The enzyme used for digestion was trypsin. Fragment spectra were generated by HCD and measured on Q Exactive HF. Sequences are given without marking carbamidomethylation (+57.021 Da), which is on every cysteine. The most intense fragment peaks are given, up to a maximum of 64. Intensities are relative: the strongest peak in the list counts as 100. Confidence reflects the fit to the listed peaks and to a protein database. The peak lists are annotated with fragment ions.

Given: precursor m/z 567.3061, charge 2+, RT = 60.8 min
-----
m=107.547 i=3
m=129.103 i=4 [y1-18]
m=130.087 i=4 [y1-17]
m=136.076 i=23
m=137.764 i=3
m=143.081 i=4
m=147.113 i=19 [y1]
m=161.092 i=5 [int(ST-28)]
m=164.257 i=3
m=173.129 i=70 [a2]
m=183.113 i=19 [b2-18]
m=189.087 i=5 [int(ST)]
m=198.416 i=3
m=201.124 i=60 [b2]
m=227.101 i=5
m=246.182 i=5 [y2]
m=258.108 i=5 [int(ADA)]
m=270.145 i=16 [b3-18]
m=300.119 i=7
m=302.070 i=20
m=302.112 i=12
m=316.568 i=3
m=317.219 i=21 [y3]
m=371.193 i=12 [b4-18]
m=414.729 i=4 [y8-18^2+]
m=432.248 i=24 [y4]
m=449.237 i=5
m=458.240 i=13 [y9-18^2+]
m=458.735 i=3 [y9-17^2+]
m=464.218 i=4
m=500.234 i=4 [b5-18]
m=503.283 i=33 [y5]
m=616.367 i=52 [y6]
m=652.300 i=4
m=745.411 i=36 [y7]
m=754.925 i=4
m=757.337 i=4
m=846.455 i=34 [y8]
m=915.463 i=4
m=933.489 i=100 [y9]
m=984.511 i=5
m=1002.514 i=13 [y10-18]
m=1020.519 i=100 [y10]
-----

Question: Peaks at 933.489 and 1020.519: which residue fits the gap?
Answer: The spacing comes out at 87.030. That corresponds to serine (S), residue mass 87.032.

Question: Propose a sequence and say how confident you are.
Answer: {"ISSTELADAVK": "firm"}

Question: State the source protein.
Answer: Redox-sensing transcriptional repressor Rex (rex, A0A3S6QMQ9, Liquorilactobacillus hordei), residues 32 to 42.

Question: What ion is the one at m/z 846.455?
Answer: The peak at m/z 846.455 is the ion y8, which here means the last 8 residues (TELADAVK), charge 1+.

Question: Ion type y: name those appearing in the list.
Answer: y1, y2, y3, y4, y5, y6, y7, y8, y9 and y10.

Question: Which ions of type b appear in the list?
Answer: b2.